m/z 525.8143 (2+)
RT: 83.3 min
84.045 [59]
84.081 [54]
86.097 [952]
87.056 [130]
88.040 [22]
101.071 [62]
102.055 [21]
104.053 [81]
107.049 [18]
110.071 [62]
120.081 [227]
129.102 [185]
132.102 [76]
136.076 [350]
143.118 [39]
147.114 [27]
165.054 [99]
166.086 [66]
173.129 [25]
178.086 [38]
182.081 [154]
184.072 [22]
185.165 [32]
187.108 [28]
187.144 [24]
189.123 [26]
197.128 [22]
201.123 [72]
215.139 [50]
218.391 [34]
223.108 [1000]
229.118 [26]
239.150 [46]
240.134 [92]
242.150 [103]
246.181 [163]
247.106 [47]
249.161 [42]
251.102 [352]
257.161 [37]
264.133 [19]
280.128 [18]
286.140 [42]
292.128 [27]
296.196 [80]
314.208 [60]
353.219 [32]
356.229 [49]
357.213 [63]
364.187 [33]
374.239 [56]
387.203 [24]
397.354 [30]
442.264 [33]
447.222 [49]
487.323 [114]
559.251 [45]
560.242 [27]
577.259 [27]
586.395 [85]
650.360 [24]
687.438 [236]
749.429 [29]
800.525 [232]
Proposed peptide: SYLTVLQKV (0.99)
PTMs: none; Intensity explained: 69%; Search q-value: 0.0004; Source protein: DNA excision repair protein ERCC-6-like 2 (ERCC6L2, Q5T890); Residues: 447-455; Protein's organism: Homo sapiens; Neutral mass: 1049.614 Da
Identified fragments:
mz,ion
84.05,imm. Q-NH3
84.08,imm. K-NH3
86.10,imm. L/I
101.07,imm. Q
136.08,imm. Y
173.13,int. TV-CO
187.14,int. LT-CO
197.13,int. LT-H2O
201.12,int. TV
215.14,int. LT
223.11,a2
242.15,int. LQ
246.18,y2
251.10,b2
257.16,int. QK
296.20,int. LTV-H2O
314.21,int. LTV
356.23,y3-H2O
357.21,y3-NH3
364.19,b3
374.24,y3
442.26,int. TVLQ
447.22,b4-H2O
487.32,y4
586.40,y5
687.44,y6
800.53,y7

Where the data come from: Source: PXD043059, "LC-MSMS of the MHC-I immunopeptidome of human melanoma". The sample was taken from Homo sapiens. Sample conditions: extract: MHC class I immunoprecipitated peptides. Was there a digestion step? No, the peptides were measured without protease treatment. Measurements were performed with orbitrap as the instrument.